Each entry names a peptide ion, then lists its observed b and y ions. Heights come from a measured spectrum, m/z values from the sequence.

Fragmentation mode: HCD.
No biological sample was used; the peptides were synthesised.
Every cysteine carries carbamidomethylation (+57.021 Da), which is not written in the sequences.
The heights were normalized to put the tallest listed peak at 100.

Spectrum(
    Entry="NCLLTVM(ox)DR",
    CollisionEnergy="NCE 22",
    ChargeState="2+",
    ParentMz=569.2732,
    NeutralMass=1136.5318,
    mz_array=[175.119, 275.081, 290.146, 375.694, 388.165, 432.236, 437.181, 501.249, 512.252, 536.250, 602.297, 637.297, 701.365, 750.381, 848.400, 863.466, 963.427, 1023.496],
    intensity_array=[2.9, 83.4, 4.1, 0.5, 72.0, 1.9, 15.9, 25.3, 16.3, 25.0, 5.5, 92.8, 1.2, 100.0, 0.6, 75.9, 0.5, 0.6],
    ion=["y1", "b2", "y2", "y6^2", "b3", "y7^2", "y3", "b4", "y8^2", "y4", "b5", "y5", "b6", "y6", "b7", "y7", "b8", "y8"]
)

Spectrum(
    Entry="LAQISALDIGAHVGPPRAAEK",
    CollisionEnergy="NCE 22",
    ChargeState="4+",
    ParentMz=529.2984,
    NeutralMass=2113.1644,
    mz_array=[147.113, 185.128, 313.187, 354.533, 378.212, 397.219, 413.233, 426.271, 434.914, 462.767, 473.256, 510.951, 513.303, 531.296, 534.630, 563.641, 566.321, 566.815, 584.340, 595.325, 595.830, 601.336, 644.022, 645.364, 651.867, 667.701, 709.381, 765.923, 801.442, 812.451, 844.958, 901.500],
    intensity_array=[2.2, 32.6, 44.8, 0.9, 0.8, 2.7, 2.0, 12.2, 17.8, 1.6, 12.8, 23.9, 4.0, 3.3, 30.3, 100.0, 1.7, 3.1, 2.7, 27.7, 15.2, 82.3, 45.3, 2.0, 8.3, 17.7, 18.0, 10.6, 5.2, 4.4, 14.4, 4.8],
    ion=["y1", "b2", "b3", "y10^3", "y11^3", "y12^3", "y8^2", "b4", "y13^3", "y9^2", "y14^3", "y15^3", "b5", "y10^2", "y16^3", "y17^3", "b17^3", "y11^2", "b6", "y12^2", "b12^2", "y18^3", "y19^3", "b13^2", "y13^2", "y20^3", "y14^2", "y15^2", "y16^2", "b8", "y17^2", "y18^2"]
)

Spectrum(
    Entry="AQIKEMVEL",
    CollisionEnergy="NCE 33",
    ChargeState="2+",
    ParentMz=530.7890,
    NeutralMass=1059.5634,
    mz_array=[132.102, 200.103, 261.145, 313.187, 360.213, 400.720, 441.282, 465.242, 570.325, 701.365, 748.391, 800.433, 861.475, 929.476],
    intensity_array=[100.0, 97.6, 12.8, 33.1, 4.2, 2.4, 7.2, 2.5, 34.0, 73.9, 18.3, 40.2, 21.0, 15.0],
    ion=["y1", "b2", "y2", "b3", "y3", "b7^2", "b4", "b8^2", "b5", "b6", "y6", "b7", "y7", "b8"]
)

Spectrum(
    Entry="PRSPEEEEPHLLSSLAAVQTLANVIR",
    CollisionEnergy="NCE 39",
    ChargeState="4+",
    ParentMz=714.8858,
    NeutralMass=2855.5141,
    mz_array=[175.119, 288.203, 387.271, 501.314, 526.238, 572.352, 594.768, 615.311, 651.310, 685.436, 707.852, 751.368, 786.483, 794.884, 851.426, 886.944, 914.542, 922.463, 954.416, 1016.581],
    intensity_array=[100.0, 15.7, 7.7, 19.7, 9.7, 60.4, 45.1, 7.9, 35.7, 36.9, 42.0, 19.9, 46.8, 18.2, 18.4, 48.0, 40.5, 18.5, 21.3, 10.1],
    ion=["y1", "y2", "y3", "y4", "b9^2", "y5", "b10^2", "b17^3", "b11^2", "y6", "b12^2", "b13^2", "y7", "b14^2", "b15^2", "b16^2", "y8", "b17^2", "b8", "y19^2"]
)

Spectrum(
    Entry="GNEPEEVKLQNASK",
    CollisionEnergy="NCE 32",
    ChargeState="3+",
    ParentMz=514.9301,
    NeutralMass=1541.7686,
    mz_array=[147.113, 172.072, 234.145, 301.114, 305.182, 330.687, 394.735, 419.225, 444.269, 508.790, 547.283, 573.312, 619.804, 621.838, 660.367, 686.359, 788.462, 887.531, 1016.573],
    intensity_array=[21.8, 36.6, 9.9, 9.3, 4.2, 2.6, 7.1, 4.8, 10.1, 10.2, 9.6, 19.1, 3.5, 100.0, 16.5, 9.1, 12.0, 7.6, 5.0],
    ion=["y1", "b2", "y2", "b3", "y3", "y6^2", "y7^2", "y4", "y8^2", "y9^2", "y5", "y10^2", "b11^2", "y11^2", "y6", "y12^2", "y7", "y8", "y9"]
)

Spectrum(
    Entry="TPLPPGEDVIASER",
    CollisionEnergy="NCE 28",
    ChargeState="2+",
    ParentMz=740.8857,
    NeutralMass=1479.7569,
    mz_array=[175.119, 199.108, 312.192, 391.194, 409.245, 462.231, 506.297, 536.767, 575.315, 585.293, 641.836, 674.383, 690.362, 692.361, 789.410, 807.388, 906.457, 918.453, 975.474, 1072.527, 1169.580, 1282.664],
    intensity_array=[1.9, 8.1, 10.0, 0.7, 3.9, 1.0, 0.4, 6.1, 1.2, 100.0, 4.1, 2.3, 0.9, 0.3, 1.5, 0.5, 0.5, 0.5, 2.8, 16.7, 24.8, 3.1],
    ion=["y1", "b2", "b3", "y3", "b4", "y4", "b5", "y10^2", "y5", "y11^2", "y12^2", "y6", "y13^2", "b7", "y7", "b8", "b9", "y8", "y9", "y10", "y11", "y12"]
)

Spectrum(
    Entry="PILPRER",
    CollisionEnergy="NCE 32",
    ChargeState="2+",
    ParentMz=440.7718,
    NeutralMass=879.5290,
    mz_array=[175.119, 211.144, 279.161, 304.162, 324.228, 335.703, 392.245, 460.263, 557.315, 577.382, 670.399, 706.425, 783.484],
    intensity_array=[49.5, 100.0, 24.5, 6.7, 13.9, 41.2, 20.9, 1.3, 64.3, 6.6, 46.5, 14.1, 18.8],
    ion=["y1", "b2", "y4^2", "y2", "b3", "y5^2", "y6^2", "y3", "y4", "b5", "y5", "b6", "y6"]
)